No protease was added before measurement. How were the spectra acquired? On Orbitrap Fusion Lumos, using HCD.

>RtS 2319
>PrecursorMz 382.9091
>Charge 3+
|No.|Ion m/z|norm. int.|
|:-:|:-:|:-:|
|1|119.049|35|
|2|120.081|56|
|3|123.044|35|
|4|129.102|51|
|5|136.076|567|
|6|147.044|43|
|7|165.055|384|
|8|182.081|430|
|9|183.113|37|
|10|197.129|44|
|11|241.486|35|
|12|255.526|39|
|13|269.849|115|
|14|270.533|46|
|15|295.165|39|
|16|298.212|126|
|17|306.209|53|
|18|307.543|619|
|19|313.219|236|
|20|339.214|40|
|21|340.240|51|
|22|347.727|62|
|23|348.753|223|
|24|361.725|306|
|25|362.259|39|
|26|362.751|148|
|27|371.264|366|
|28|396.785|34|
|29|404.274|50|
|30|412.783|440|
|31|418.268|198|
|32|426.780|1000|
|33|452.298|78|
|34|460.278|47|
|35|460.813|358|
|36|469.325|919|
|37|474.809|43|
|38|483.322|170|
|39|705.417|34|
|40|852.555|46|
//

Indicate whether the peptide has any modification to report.
No, none.

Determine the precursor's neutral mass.
Neutral mass = 3 × (m/z − 1.00728) = 1145.705 Da.

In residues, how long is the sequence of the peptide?
Its length is 9 residues.

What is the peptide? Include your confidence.
RIRKGLQLY
Assignment confidence: 99%

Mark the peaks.
imm(Y) 136.08; y1 182.08; y2 295.17; b5^2 306.21; b6^2 362.75; b7-NH3^2 418.27; b7^2 426.78; b8-NH3^2 474.81; b8^2 483.32; b7 852.56

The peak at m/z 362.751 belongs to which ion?
m/z 362.751 is assigned as b6^2, that is, the first 6 residues (RIRKGL), charge 2+.

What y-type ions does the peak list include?
y1 and y2.

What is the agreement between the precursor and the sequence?
The calculated m/z is 382.9084, so the error is +1.9 ppm.